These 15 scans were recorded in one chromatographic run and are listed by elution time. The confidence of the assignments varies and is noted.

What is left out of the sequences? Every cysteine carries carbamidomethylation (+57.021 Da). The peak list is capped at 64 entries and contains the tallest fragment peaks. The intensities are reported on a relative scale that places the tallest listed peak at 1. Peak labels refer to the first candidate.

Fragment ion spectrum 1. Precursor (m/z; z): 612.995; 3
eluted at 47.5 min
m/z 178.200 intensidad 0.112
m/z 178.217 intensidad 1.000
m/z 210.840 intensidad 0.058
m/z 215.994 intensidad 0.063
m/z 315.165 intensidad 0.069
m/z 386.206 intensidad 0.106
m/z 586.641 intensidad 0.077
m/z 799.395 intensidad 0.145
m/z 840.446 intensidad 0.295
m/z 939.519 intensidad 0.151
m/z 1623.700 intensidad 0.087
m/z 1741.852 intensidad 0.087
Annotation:
y7	840.446
y8	939.519
b7	799.395
Proposed sequence: SPGTK[GG]DVVVSVEYSKK (60%)

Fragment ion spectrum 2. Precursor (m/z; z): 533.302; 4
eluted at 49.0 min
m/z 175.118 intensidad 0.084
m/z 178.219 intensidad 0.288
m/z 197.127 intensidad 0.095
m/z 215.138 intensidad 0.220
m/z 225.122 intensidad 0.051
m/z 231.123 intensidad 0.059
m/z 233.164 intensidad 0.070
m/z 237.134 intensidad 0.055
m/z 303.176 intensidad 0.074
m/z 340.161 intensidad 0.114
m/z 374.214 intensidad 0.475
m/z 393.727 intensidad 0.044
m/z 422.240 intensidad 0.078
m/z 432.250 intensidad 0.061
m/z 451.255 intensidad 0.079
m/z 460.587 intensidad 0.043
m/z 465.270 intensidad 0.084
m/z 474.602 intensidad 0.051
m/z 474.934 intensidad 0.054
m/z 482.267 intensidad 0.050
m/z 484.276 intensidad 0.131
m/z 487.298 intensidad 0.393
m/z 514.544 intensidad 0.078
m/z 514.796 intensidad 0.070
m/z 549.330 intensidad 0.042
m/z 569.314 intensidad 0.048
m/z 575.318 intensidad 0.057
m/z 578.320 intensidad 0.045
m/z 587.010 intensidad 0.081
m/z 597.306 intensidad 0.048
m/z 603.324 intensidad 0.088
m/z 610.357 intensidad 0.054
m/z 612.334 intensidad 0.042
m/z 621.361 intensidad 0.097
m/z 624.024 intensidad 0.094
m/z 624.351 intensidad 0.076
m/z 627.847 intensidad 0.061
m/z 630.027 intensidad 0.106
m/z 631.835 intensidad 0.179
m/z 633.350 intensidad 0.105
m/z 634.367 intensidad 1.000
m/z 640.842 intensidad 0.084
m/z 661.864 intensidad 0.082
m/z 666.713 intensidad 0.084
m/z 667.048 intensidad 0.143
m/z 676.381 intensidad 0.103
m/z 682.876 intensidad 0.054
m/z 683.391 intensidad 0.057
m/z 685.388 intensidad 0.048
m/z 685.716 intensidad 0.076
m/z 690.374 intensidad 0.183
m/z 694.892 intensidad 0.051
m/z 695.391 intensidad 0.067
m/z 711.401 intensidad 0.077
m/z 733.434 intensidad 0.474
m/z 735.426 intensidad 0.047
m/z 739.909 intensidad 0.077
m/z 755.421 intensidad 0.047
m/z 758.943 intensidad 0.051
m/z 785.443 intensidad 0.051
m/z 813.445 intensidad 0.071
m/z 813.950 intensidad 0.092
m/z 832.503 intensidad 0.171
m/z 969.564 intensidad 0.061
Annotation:
y1	175.118
y2	303.176
y3	374.214
y4	487.298
y5	634.367
y6	733.434
y7	832.503
y8	969.564
y9^2	549.330
y11^2	621.361
y12^2	694.892
y13^2	758.943
y14^3	587.010
y15^3	630.027
b2-18	225.122
b10-18^2	640.842
b11-18^2	690.374
b12-18^2	739.909
b13-18^2	813.445
a2	215.138
int. HV	237.134
y12^2+i	695.391
b13-18^2+i	813.950
Proposed sequence: ELEK[GG]KFSGKHVVFIAQR (80%) or ELEKK[GG]FSGKHVVFIAQR (20%)

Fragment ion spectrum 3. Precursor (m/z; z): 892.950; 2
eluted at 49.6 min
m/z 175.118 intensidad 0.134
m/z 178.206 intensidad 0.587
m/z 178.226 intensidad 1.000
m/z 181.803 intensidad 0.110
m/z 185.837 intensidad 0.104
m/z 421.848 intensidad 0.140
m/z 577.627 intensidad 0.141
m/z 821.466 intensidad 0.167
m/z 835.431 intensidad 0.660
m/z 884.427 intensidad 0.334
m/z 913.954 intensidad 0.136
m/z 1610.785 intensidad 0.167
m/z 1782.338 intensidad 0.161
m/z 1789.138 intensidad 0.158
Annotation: none made
Proposed sequence: none found

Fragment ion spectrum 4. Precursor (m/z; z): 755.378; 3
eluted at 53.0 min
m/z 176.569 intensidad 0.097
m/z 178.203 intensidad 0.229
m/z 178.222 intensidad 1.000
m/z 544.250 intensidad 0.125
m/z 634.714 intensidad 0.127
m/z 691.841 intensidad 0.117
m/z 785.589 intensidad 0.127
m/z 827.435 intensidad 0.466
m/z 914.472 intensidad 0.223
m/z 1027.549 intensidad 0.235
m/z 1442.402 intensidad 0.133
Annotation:
y6	827.435
y7	914.472
y8	1027.549
Proposed sequence: YQAQSSTEQTLLSPSEK[GG]PR (60%)

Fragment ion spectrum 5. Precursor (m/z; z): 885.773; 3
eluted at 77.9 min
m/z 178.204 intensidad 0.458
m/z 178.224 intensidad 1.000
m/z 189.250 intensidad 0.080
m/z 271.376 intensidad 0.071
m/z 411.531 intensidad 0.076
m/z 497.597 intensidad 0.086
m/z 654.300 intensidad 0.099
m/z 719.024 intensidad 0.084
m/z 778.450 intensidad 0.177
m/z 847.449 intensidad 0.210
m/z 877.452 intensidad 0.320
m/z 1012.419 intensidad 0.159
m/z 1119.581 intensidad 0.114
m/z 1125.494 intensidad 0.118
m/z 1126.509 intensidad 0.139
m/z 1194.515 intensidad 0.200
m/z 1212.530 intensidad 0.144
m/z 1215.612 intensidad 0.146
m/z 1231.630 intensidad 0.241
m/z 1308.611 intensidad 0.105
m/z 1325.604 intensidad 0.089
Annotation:
y6	847.449
y10	1231.630
b8	1012.419
b9	1125.494
b10	1212.530
b11	1325.604
b10-18	1194.515
b11-17	1308.611
b11-18^2	654.300
Proposed sequence: SQYAHYFDLSLVNNGVDETLK[GG]K (90%)
Order taken from the database: S1-D8, N13-V16, D17-K22

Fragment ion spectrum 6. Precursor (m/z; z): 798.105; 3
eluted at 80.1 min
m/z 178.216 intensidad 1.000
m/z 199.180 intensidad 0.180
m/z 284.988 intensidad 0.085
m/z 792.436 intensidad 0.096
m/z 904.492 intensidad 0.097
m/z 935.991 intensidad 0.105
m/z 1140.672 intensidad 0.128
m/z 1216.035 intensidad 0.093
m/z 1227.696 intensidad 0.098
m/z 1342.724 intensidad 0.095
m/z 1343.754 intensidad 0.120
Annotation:
y7	792.436
y11	1343.754
Proposed sequence: GFFGQAIKVTHK[GG]ATGKVMVMK (25%) or GFFGQAIK[GG]VTHKATGKVMVMK (20%) or GFFGQAIKVTHKATGK[GG]VMVMK (10%)

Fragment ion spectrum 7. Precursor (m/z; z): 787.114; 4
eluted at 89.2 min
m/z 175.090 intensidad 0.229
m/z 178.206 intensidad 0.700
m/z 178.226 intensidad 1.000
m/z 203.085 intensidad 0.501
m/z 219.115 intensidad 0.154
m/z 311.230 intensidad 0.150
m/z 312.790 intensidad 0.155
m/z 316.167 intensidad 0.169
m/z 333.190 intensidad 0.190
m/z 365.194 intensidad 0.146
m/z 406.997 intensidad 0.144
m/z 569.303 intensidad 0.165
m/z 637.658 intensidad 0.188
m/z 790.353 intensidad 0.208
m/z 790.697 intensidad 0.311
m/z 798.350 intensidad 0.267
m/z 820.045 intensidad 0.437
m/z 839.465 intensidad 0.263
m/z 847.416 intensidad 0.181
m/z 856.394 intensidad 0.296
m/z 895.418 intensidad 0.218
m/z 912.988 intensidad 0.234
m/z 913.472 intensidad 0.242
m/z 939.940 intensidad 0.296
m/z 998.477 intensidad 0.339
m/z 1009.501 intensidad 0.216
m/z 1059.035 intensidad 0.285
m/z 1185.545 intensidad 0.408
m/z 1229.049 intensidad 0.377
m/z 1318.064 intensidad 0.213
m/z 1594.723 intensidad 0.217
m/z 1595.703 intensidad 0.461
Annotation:
y2	333.190
y11	1594.723
y14^2	939.940
b2	203.085
b3	316.167
y6-18	856.394
a2	175.090
Proposed sequence: MAIMVQSPM[Oxidation]FDGKVPHWYHFSCFWK (30%) or MAIM[Oxidation]VQSPMFDGKVPHWYHFSCFWK (30%)

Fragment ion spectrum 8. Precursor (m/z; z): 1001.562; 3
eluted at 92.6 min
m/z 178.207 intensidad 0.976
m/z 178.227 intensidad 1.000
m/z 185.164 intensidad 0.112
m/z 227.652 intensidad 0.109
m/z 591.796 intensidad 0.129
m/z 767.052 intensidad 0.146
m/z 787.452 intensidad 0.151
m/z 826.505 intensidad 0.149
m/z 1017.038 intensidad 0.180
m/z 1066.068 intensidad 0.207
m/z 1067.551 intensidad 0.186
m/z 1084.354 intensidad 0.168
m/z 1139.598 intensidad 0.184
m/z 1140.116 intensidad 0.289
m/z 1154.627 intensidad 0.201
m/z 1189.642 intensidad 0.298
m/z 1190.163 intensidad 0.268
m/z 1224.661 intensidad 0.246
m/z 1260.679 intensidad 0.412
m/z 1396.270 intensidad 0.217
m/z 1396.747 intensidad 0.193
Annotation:
y7	826.505
y19^2	1066.068
y20^2	1139.598
y22^2	1224.661
a2	185.164
Proposed sequence: VLGTLAAVFVSHLHADHHTGLPSILLQR (60%)

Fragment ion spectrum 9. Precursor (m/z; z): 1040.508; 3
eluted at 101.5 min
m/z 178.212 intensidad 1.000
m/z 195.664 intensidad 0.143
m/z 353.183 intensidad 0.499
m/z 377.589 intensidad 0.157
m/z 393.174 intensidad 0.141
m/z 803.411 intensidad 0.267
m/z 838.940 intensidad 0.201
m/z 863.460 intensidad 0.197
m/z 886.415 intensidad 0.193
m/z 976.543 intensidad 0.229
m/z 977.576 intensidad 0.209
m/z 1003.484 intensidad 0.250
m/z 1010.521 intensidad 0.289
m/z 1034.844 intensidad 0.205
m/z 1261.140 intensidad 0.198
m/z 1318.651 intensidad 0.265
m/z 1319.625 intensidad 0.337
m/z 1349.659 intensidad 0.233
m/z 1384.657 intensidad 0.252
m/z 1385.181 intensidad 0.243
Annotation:
y7	863.460
y8	976.543
y11	1349.659
y13^2	803.411
y14^2	838.940
y20^2	1261.140
y21^2	1318.651
b3	353.183
parent-17^3	1034.844
Proposed sequence: [Gln->pyro-Glu]-QLQMDEMK[GG]QTIAKQEEDLETMTILR (80%) or [Gln->pyro-Glu]-QLQMDEMKQTIAK[GG]QEEDLETMTILR (5%)

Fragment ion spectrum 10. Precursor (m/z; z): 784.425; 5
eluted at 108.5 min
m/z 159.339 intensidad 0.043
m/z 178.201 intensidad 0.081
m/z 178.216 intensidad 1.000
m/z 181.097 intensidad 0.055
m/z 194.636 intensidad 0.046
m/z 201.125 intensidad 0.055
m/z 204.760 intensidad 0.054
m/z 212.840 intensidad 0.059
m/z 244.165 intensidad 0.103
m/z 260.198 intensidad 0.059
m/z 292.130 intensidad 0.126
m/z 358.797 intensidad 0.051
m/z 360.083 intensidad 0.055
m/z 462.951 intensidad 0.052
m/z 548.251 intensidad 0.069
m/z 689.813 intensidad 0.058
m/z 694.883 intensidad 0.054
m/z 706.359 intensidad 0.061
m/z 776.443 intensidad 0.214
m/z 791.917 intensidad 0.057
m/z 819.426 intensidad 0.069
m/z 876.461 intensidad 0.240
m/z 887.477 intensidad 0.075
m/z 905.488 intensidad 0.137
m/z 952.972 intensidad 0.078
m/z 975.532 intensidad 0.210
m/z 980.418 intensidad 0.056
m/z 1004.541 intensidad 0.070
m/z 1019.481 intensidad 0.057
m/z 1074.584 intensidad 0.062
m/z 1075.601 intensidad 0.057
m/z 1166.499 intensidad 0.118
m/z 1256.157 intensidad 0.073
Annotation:
y2	244.165
y8	776.443
y9	905.488
y10	1004.541
b2	292.130
b9	1074.584
y9-18	887.477
Proposed sequence: YQPFKPLSIGGIIILK[GG]DTSEDIEELVEPVAAHGPK (30%) or YQPFK[GG]PLSIGGIIILKDTSEDIEELVEPVAAHGPK (30%)

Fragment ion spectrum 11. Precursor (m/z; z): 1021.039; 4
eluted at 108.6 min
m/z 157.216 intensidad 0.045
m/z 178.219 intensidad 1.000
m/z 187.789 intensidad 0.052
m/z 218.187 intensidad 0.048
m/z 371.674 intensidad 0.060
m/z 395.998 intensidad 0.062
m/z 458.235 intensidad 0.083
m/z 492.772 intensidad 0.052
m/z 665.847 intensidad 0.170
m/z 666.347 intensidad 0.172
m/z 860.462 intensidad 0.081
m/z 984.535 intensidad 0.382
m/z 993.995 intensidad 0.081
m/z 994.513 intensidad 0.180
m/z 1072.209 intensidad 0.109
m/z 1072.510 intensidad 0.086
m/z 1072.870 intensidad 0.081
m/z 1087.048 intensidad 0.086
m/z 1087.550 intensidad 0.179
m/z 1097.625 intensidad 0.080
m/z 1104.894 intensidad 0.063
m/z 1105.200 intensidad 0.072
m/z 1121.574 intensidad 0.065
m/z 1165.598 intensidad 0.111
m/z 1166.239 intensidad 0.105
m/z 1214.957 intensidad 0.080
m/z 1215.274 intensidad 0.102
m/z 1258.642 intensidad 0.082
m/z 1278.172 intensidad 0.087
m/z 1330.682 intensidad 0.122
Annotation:
y9	984.535
y9^2	492.772
y10	1097.625
b3	458.235
b17^2	1087.048
b17^2+i	1087.550
Proposed sequence: K[GG]NTPFLYDLVMTHALQWPSLTVQWLPEVTKPEGK (60%)

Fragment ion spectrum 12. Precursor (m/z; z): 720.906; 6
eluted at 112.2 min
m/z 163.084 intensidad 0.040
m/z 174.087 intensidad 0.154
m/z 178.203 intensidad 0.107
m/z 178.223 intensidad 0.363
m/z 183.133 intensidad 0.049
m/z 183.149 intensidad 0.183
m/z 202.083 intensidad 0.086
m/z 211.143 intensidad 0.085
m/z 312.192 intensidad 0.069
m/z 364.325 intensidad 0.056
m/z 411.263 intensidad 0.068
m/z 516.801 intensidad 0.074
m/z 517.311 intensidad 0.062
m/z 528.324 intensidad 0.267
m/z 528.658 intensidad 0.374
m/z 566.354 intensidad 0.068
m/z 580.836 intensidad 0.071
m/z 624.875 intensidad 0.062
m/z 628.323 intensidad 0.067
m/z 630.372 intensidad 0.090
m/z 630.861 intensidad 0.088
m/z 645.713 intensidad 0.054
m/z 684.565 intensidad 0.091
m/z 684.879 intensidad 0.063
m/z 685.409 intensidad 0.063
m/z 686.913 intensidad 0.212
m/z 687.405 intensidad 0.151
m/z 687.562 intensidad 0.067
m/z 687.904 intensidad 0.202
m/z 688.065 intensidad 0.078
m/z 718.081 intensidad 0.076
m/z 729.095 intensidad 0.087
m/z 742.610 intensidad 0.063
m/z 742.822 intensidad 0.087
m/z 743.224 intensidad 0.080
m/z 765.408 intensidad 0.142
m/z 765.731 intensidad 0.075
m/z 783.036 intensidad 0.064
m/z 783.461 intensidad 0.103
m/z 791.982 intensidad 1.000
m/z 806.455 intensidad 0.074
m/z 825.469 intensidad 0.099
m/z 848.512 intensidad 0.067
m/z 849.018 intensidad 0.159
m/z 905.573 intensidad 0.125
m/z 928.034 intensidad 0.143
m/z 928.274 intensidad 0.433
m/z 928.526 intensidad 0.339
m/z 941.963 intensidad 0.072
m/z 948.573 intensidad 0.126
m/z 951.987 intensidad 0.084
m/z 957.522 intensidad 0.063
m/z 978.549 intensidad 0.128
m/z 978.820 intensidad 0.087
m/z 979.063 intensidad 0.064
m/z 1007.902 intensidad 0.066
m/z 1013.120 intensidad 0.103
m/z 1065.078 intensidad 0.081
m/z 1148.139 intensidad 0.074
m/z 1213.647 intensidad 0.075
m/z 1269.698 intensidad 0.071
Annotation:
y9^2	516.801
y10^2	580.836
y11^2	630.372
y12^2	686.913
y14^2	791.982
y14^3	528.324
y17^2	948.573
b2	202.083
y14-17^2	783.461
a2	174.087
int. PLT	312.192
int. PLTV	411.263
y14^3+i	528.658
Proposed sequence: NSPLTVPMFLSLFSRHPVLCQSLLPILVQHITGPVRPR (60%)

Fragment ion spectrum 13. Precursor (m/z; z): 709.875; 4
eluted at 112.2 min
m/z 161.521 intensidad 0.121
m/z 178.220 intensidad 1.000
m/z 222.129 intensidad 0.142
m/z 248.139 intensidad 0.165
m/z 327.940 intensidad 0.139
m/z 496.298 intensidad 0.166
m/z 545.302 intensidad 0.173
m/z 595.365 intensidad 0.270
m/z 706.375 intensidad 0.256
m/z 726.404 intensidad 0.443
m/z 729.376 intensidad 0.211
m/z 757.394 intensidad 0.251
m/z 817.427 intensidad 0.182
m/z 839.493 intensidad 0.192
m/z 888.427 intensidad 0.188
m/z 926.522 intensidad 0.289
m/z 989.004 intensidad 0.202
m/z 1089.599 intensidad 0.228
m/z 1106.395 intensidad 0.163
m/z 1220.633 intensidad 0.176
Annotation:
y4	496.298
y5	595.365
y6	726.404
y7	839.493
y8	926.522
y9	1089.599
y9^2	545.302
y10	1220.633
y17^2	989.004
b6-18	729.376
a2	248.139
Proposed sequence: QFINLMLPMKETGLMYSIMVHALR (90%)
Order taken from the database: Q1-L7, P8-L14, H21-R24

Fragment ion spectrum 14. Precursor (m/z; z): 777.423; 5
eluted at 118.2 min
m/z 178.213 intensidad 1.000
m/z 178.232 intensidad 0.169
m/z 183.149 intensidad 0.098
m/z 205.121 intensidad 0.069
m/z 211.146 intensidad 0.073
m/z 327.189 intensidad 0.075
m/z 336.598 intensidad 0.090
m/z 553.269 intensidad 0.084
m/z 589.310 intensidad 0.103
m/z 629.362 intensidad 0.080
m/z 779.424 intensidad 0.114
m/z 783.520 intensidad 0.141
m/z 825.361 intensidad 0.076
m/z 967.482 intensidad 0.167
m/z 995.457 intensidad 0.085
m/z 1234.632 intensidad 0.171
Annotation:
y7	967.482
y9^2	589.310
y10	1234.632
y13^2	779.424
b7	783.520
Proposed sequence: VFVKPLVLFCPPEHYEALVSPILGPLFTYLHMR (60%)

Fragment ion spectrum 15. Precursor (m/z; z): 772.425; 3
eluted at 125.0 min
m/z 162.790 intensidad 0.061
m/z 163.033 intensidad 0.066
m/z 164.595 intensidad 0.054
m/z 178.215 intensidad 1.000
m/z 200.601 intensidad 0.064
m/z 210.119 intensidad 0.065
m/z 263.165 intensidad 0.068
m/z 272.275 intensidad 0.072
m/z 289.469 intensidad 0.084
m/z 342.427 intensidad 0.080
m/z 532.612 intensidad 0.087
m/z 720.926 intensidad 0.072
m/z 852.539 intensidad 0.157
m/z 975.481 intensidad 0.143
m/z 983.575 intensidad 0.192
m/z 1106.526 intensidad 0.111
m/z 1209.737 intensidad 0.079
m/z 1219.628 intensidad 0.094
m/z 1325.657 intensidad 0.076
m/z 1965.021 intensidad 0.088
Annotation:
y8	852.539
y9	983.575
y11	1209.737
b9	975.481
b10	1106.526
b11	1219.628
Proposed sequence: KQNSFVAEAMLLMATILHLGK (90%)
Order taken from the database: K1-A9, A14-K21

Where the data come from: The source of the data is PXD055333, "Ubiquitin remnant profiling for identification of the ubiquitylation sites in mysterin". The sample derives from Homo sapiens. Digestion enzyme: trypsin. Spectra from Orbitrap Fusion Lumos, fragmentation method HCD.